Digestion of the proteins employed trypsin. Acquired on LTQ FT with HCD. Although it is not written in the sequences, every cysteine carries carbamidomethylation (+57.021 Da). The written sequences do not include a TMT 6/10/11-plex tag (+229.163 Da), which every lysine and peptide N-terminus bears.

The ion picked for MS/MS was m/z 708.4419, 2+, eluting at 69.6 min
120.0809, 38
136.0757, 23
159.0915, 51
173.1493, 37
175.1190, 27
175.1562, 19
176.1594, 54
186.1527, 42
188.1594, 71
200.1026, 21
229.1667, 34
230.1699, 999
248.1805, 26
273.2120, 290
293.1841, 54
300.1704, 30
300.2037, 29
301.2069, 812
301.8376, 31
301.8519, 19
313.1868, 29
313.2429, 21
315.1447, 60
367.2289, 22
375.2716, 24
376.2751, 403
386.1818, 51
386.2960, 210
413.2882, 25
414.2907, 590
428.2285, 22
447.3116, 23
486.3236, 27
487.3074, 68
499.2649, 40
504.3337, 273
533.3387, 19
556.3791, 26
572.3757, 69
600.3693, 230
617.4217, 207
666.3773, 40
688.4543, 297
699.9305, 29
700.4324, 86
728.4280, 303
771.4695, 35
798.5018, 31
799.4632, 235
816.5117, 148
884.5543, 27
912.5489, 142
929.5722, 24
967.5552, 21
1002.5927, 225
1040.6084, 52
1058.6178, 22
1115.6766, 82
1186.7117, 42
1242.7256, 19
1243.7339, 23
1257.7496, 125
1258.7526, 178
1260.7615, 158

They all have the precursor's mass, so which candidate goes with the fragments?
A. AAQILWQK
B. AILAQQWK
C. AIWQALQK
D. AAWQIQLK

C, which is AIWQALQK. Number of matched b and y ions: 6 for A, 6 for B, 14 for C and 6 for D.

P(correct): 99%
Ion assignments: y1 376.2751; y2 504.3337; y3 617.4217; y4 688.4543; y5 816.5117; y6 1002.5927; y7 1115.6766; b1 301.2069; b2 414.2907; b3 600.3693; b4 728.4280; b5 799.4632; b6 912.5489; b7 1040.6084; y2-H2O 486.3236; y2-NH3 487.3074; a1 273.2120; a2 386.2960; a3 572.3757; a4 700.4324; a5 771.4695; a6 884.5543; prec-NH3++ 699.9305; internal-QA 200.1026; internal-IW 300.1704; internal-QAL 313.1868; internal-WQ 315.1447; internal-WQA 386.1818; internal-IWQ 428.2285; internal-IWQA 499.2649; immonium W 159.0915; tag ion 230.1699